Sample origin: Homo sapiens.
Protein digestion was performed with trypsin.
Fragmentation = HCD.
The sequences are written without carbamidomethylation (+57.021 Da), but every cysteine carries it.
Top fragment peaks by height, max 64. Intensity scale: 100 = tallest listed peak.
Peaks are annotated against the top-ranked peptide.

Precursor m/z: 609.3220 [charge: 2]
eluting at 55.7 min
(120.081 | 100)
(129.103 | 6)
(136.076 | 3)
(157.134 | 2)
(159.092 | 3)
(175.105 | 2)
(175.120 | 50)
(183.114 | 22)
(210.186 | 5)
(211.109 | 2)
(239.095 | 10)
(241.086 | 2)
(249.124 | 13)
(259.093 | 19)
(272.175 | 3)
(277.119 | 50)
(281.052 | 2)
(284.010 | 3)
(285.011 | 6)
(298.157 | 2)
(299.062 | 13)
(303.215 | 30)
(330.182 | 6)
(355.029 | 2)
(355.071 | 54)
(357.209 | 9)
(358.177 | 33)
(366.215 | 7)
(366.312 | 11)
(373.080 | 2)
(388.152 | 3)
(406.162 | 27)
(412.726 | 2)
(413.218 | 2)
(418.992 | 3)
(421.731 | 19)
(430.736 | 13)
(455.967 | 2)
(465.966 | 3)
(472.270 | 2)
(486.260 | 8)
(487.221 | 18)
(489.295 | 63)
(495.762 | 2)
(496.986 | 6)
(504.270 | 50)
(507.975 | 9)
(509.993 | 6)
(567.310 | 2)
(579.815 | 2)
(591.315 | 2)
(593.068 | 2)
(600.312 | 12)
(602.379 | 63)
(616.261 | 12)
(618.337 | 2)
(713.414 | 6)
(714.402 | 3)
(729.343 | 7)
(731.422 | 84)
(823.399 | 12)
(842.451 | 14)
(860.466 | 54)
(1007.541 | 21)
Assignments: 120.081: imm. F, 731.422: y5, 489.295: y3, 602.379: y4, 860.466: y6, 504.270: y7²⁺, 175.120: y1, 277.119: int. FE, 358.177: b3, 303.215: y2, 406.162: int. FEE, 183.114: a2, 1007.541: y7, 259.093: int. EE, 421.731: y6-H2O²⁺, 487.221: b4, 842.451: y6-H2O, 430.736: y6²⁺, 249.124: int. FE-CO, 616.261: b5, 600.312: p-H2O²⁺, 357.209: y5-H2O²⁺, 366.215: y5²⁺, 729.343: b6, 330.182: a3, 713.414: y5-H2O, 714.402: y5-NH3, 159.092: imm. W, 388.152: int. FEE-H2O, 472.270: y3-NH3, 211.109: b2, 495.762: y7-NH3²⁺
Interpretation: [-17.0265]-QVFEELWKR
Match probability: 0.99
Elemental formula: C58H84N14O15; Theoretical neutral mass: 1216.6241 Da; Precursor error: +4.4 ppm; Protein: Glutamyl-tRNA(Gln) amidotransferase subunit B, mitochondrial (GATB, O75879); Position in protein: 470-478; Order taken from the database: Q1-V2